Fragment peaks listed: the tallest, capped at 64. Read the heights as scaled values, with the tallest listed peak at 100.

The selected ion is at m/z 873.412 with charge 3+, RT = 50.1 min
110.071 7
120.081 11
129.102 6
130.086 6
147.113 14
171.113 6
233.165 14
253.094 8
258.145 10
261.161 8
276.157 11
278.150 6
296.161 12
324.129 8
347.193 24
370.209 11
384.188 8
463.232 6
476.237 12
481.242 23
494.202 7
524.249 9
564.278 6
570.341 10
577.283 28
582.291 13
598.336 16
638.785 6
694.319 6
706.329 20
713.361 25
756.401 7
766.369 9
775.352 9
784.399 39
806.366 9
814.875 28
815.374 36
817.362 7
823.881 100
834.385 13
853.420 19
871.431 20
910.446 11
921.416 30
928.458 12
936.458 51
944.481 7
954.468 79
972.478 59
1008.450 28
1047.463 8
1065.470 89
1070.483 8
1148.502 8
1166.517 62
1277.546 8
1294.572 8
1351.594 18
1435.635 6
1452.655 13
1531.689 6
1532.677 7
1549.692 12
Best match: FLSLHDASTPPTGQTGSSQETEAEK
Est. probability: 0.99
From protein: DnaJ domain-containing protein (TGME49_232050, A0A125YZM0); Residues: 721-745; Species: Toxoplasma gondii; Stretches of unproven order: F1-L2, S3-H5
Peak labels: 110.07 -> imm(H); 120.08 -> imm(F); 129.10 -> y1-H2O; 130.09 -> y1-NH3; 147.11 -> y1; 233.17 -> a2; 253.09 -> internal HD; 258.15 -> y2-H2O; 261.16 -> b2; 276.16 -> y2; 278.15 -> internal TPP-H2O; 296.16 -> internal TPP; 324.13 -> internal HDA; 347.19 -> y3; 384.19 -> internal PTGQ; 476.24 -> y4; 481.24 -> internal PPTGQ; 570.34 -> a5; 577.28 -> y5; 582.29 -> internal PPTGQT; 598.34 -> b5; 638.79 -> y12-H2O^2+; 706.33 -> y6; 713.36 -> b6; 756.40 -> a7; 775.35 -> y15^2+; 784.40 -> b7; 814.88 -> y16-H2O^2+; 815.37 -> y16-NH3^2+; 817.36 -> y7-NH3; 823.88 -> y16^2+; 834.39 -> y7; 853.42 -> b8-H2O; 871.43 -> b8; 921.42 -> y8; 944.48 -> a9; 954.47 -> b9-H2O; 972.48 -> b9; 1008.45 -> y9; 1047.46 -> y10-H2O; 1065.47 -> y10; 1070.48 -> y21-H2O^2+; 1148.50 -> y11-H2O; 1166.52 -> y11; 1277.55 -> y12-NH3; 1294.57 -> y12; 1351.59 -> y13; 1452.66 -> y14; 1531.69 -> y15-H2O; 1532.68 -> y15-NH3; 1549.69 -> y15

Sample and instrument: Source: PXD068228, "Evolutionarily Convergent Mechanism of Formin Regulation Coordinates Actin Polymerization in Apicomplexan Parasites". The sample material stems from Toxoplasma gondii ME49. The sample: strain: ME49; extract: in-gel tryptic digest. Digested with trypsin. Mass spectrometer used: Orbitrap Eclipse.